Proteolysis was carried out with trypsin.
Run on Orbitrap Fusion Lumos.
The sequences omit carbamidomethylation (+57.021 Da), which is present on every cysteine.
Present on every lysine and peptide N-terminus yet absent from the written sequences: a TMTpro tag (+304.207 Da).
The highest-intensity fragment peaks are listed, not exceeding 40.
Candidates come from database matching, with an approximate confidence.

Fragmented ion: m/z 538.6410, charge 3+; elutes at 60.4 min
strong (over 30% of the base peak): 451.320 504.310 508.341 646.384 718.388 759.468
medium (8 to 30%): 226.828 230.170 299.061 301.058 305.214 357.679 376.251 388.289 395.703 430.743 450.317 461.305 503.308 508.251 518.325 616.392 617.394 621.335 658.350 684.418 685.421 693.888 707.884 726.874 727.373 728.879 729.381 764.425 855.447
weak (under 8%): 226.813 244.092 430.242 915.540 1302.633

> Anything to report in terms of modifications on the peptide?
No, nothing to report.

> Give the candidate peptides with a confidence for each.
GVGQIHPIFADR
Match confidence: very high, 99%

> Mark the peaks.
m/z 305.214: intact tag
m/z 461.305: b2
m/z 508.251: y4
m/z 518.325: b3
m/z 621.335: y5
m/z 646.384: b4
m/z 718.388: y6
m/z 759.468: b5
m/z 855.447: y7

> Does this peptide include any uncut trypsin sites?
No missed cleavages.

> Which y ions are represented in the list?
y4, y5, y6 and y7.

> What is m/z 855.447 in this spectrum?
The peak at m/z 855.447 comes from y7, that is, the last 7 residues (HPIFADR), charge 1+.

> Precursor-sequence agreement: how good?
Theoretical m/z 538.6409; mass error +0.1 ppm.